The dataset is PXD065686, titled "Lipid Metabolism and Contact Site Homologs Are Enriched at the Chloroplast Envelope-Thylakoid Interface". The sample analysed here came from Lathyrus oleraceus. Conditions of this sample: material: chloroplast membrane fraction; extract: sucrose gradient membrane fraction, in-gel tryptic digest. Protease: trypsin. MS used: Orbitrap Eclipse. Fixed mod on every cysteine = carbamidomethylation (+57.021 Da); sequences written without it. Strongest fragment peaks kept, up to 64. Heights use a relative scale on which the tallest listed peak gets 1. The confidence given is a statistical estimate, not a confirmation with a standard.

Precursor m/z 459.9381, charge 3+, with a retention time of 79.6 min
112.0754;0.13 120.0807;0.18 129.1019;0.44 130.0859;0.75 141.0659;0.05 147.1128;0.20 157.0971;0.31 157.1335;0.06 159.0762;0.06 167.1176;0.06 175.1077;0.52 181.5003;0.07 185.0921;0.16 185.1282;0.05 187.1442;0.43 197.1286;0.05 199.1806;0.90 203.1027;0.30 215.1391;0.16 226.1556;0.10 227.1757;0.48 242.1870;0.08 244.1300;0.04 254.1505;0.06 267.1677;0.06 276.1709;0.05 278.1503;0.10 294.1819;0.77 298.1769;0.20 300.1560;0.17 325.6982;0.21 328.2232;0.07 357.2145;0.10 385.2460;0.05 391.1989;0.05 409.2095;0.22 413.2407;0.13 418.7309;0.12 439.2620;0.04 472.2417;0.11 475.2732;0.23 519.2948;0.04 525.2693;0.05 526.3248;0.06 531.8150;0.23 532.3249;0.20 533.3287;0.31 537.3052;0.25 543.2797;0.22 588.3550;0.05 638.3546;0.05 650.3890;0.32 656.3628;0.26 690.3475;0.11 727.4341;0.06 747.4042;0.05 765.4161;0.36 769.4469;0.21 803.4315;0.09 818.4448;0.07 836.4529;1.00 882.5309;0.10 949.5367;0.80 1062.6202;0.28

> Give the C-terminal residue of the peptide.
Lysine (K).

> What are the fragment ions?
147.1128  y1 +K
294.1819  y2 +F
409.2095  y3 +D
537.3052  y4 +K
650.3890  y5 +L
325.6982  y5 2+
765.4161  y6 +D
836.4529  y7 +A
418.7309  y7 2+
949.5367  y8 +L
475.2732  y8 2+
1062.6202  y9 +L
531.8150  y9 2+
588.3550  y10 2+ +I
203.1027  b2 +TT
129.1019  y1-H2O
130.0859  y1-NH3
276.1709  y2-H2O
391.1989  y3-H2O
519.2948  y4-H2O
747.4042  y6-H2O
818.4448  y7-H2O
185.0921  b2-H2O
298.1769  b3-H2O
175.1077  a2
157.1335  internal LA-CO
185.1282  internal LA
187.1442  internal TI-CO
197.1286  internal TI-H2O
199.1806  internal IL-CO
215.1391  internal TI
227.1757  internal IL
242.1870  internal LK
244.1300  internal KD
300.1560  internal LAD
328.2232  internal TIL
357.2145  internal DLK
413.2407  internal LLAD
472.2417  internal DLKD
120.0807  imm. F

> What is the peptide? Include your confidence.
TTILLADLKDFK (confidence 99%)

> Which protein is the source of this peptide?
Uncharacterized protein (KIW84_054967, A0A9D5AJ66, Pisum sativum), residues 137 to 148 (shared; other genes: 1).

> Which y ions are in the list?
y1, y2, y3, y4, y5, y6, y7, y8, y9 and y10.

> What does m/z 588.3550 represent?
That peak, m/z 588.3550, is y10 2+: the last 10 residues (ILLADLKDFK), charge 2+.